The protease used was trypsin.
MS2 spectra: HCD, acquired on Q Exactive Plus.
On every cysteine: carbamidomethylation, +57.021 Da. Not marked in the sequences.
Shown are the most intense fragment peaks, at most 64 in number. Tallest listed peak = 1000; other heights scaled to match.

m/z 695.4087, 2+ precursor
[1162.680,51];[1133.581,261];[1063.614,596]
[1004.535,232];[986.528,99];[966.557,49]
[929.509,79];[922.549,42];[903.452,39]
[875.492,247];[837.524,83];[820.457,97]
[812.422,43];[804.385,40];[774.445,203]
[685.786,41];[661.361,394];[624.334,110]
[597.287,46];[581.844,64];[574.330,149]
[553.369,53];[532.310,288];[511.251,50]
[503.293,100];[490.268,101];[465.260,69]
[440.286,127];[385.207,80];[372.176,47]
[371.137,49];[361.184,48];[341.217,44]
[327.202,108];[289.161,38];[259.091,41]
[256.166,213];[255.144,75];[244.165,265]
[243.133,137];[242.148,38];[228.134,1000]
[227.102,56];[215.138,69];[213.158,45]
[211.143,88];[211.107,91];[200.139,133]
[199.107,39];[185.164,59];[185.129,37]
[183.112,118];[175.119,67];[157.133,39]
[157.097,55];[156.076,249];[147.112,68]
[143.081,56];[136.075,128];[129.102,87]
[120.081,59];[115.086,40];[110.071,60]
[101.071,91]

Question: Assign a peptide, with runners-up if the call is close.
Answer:
- INVPEGQVLPVPK	99%

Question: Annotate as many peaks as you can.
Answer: b2 = 228.134, y10 = 1063.614, y10(2+) = 532.310, y2 = 244.165, a2 = 200.139, y4 = 440.286, internal PEGQVL = 624.334, b3 = 327.202, immonium Q = 101.071, b2-NH3 = 211.107, y1-H2O = 129.102, y8 = 837.524, y1 = 147.112, y11(2+) = 581.844, y5 = 553.369, y11 = 1162.680, internal PEGQV = 511.251, y9 = 966.557, internal QVL = 341.217
Looks chimeric with: AAIEETLSATLNR (2+), giving b2 = 143.081, y1 = 175.119, b3 = 256.166, y2 = 289.161, b4 = 385.207, y4 = 503.293, y5 = 574.330, y6 = 661.361, y7 = 774.445, y8 = 875.492, y9 = 1004.535, y10 = 1133.581